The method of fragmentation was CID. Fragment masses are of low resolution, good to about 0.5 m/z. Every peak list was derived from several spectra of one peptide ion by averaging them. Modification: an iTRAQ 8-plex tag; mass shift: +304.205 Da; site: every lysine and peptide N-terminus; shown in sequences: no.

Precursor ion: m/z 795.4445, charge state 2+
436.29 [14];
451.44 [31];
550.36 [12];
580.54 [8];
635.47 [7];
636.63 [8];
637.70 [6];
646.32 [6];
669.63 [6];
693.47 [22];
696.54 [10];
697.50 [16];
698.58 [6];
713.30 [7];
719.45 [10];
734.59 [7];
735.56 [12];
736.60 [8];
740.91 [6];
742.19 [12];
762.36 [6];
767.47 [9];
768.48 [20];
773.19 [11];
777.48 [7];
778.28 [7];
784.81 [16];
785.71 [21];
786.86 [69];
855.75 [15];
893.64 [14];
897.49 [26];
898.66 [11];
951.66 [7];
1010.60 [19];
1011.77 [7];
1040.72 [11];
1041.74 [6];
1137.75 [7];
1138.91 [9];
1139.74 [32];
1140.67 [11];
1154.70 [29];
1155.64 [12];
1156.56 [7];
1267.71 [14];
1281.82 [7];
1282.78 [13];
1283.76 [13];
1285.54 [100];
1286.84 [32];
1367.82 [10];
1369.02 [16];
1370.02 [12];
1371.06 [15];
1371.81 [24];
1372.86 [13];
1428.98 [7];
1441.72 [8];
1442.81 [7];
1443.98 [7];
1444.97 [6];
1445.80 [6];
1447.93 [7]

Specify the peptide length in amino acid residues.
Residue count: 8.

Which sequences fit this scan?
MNFAEIEK (very high)

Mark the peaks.
451.44: y1, 580.54: y2, 693.47: y3, 893.64: y5, 1040.72: y6, 1154.70: y7, 436.29: b1, 550.36: b2, 697.50: b3, 768.48: b4, 897.49: b5, 1010.60: b6, 1139.74: b7, 1137.75: y7-NH3, 786.86: prec-H2O^2, 698.58: b3 13C, 898.66: b5 13C, 1011.77: b6 13C, 1041.74: y6 13C, 1140.67: b7 13C, 1155.64: y7 13C

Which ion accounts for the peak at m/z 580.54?
The ion y2 accounts for m/z 580.54: the last 2 residues (EK), charge 1+.

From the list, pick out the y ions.
y1, y2, y3, y5, y6 and y7.

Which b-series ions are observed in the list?
b1, b2, b3, b4, b5, b6 and b7.